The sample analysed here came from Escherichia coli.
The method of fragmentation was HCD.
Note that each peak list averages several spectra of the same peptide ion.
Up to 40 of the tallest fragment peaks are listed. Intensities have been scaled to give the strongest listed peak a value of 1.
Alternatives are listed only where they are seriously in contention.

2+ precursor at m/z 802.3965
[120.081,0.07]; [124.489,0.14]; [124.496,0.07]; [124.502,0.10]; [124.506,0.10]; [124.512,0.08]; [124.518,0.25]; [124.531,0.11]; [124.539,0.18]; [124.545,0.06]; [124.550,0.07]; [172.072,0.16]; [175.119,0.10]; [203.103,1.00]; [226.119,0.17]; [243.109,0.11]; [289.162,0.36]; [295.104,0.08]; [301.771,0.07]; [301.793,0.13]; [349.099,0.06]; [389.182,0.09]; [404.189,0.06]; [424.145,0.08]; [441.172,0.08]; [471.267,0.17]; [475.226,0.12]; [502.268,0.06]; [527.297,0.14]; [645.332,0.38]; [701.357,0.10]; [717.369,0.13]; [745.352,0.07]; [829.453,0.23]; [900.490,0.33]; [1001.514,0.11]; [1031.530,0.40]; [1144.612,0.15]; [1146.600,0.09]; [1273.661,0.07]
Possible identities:
1. GNASEIMALAGVAN[+15.9949]GGR, 90%
Elemental formula: C64H110N22O24S; Theoretical neutral mass: 1602.7784 Da; Explained intensity: 15%; Bonds covered: 5 of 16
Ions assigned:
| m/z | ion |
|---|---|
| 175.12 | y1 |
| 289.16 | y3 |
| 717.37 | y8 |
| 172.07 | b2 |
| 243.11 | b3 |
| 441.17 | b5-H2O |